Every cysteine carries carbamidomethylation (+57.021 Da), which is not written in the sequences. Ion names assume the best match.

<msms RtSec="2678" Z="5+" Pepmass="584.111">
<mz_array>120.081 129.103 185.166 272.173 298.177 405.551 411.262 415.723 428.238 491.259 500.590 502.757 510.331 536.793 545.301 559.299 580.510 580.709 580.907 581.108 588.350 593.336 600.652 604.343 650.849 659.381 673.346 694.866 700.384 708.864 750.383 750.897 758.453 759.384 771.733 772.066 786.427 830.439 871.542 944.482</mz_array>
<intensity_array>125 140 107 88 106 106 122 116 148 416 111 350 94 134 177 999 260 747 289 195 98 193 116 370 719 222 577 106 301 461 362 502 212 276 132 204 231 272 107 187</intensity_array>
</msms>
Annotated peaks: 491.259: y_4, 604.343: y_5 +I, 830.439: y_7 +PE, 415.723: y_7(2+), 944.482: y_8 +N, 536.793: y_9(2+) +K, 593.336: y_10(2+) +I, 650.849: y_11(2+) +D, 700.384: y_12(2+) +V, 786.427: y_14(2+) +AT, 600.652: y_16(3+) +PM, 428.238: b_3 +RRD, 502.757: b_9(2+), 559.299: b_10(2+) +L, 405.551: b_11(3+) +P, 673.346: b_12(2+) +M, 708.864: b_13(2+) +A, 759.384: b_14(2+) +T, 771.733: b_21(3+), 750.383: b_14-H2O(2+), 580.510: precursor-H2O(5+), 580.709: precursor-NH3(5+), 580.907: precursor-NH3(5+) iso1, 581.108: precursor-NH3(5+) iso2, 772.066: b_21(3+) iso1
Call: RRDPPNGPNLPMATVDIKNPEITTNR
Assignment confidence: very strong, 99%
Alternatives: none close
PTMs: none; Molecular formula: C123H206N40O40S; Theoretical neutral mass: 2915.5036 Da; Intensity explained: 78%; Backbone bonds with an ion: 14 of 25; Source protein: Actin nucleation-promoting factor WASL (WASL, O00401); Protein positions: 148-173; Measured neutral mass: 2915.519 Da; Stretches of unproven order: R1-D3, P4-N9, P20-E21, T23-R26

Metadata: This one is from Homo sapiens. Digestion of the proteins employed trypsin. The fragmentation method was HCD.